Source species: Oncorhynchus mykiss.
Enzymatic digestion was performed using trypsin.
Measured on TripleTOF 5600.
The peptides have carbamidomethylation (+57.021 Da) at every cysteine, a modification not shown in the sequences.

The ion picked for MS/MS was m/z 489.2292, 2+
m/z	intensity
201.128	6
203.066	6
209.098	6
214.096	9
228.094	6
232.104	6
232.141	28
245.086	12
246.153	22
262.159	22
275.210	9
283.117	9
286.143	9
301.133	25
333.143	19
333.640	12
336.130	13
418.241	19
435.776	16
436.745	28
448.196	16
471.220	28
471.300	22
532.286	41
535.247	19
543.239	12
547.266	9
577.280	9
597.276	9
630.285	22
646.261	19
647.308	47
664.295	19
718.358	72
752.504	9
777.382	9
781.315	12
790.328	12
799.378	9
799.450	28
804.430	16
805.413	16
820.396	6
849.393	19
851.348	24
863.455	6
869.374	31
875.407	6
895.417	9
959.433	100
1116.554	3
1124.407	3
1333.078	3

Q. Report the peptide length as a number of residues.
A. Length: 9 residues.

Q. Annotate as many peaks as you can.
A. 232.141 y2 | 418.241 y4 | 532.286 y5 | 630.285 y6-NH3 | 647.308 y6 | 718.358 y7 | 849.393 y8

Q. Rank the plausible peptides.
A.
1. QMADNSVGR (99%)

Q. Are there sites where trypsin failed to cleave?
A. None were missed.

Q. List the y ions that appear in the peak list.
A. y2, y4, y5, y6, y7 and y8.